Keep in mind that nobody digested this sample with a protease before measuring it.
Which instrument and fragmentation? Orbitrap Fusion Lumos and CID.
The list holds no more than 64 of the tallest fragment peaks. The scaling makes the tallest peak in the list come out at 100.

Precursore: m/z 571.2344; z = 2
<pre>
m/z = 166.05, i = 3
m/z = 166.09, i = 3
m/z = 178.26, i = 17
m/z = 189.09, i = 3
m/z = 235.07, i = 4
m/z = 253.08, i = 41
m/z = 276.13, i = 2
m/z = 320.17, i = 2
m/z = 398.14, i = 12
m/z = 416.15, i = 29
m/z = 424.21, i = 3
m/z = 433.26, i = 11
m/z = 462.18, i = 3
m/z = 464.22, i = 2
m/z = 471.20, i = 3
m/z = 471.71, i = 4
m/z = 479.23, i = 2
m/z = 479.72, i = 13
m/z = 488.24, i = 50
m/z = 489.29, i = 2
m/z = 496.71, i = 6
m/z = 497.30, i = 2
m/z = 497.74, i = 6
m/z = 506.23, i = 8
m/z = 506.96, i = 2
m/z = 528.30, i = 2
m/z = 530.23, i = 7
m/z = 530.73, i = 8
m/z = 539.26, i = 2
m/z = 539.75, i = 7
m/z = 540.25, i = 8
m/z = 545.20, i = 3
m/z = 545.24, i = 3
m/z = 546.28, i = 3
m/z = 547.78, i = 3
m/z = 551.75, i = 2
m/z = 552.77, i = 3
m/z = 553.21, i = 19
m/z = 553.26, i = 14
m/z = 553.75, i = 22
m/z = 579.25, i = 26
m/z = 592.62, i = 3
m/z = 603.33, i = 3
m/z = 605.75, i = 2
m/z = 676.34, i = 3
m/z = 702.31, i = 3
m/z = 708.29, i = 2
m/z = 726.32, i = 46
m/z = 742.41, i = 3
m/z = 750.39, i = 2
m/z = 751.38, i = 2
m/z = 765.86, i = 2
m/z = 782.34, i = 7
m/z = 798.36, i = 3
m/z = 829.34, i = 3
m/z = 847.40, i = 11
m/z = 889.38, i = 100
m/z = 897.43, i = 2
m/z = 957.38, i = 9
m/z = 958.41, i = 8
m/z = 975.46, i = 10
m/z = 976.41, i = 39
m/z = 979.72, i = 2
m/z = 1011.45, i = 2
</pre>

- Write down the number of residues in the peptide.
  9 residues in total.

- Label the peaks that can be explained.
  y1 +M[Oxidation] = 166.05, y2 +S = 253.08, y3 +Y = 416.15, b2 +RY = 320.17, b4 +GS = 464.22, b5 +D = 579.25, b6 +F = 726.32, b7 +Y = 889.38, b8 +S = 976.41, y2-CH4SO = 189.09, y2-H2O = 235.07, y3-H2O = 398.14, y4-H2O = 545.20, b8-H2O = 958.41

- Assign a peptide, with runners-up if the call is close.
  RYGSDFYSM[Oxidation] [0.99]

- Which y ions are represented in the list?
  y1, y2 and y3.

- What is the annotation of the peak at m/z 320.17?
  m/z 320.17 is assigned as b2, that is, the first 2 residues (RY), charge 1+.

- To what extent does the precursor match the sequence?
  Taking 571.2346 as the calculated m/z, the error equals -0.3 ppm.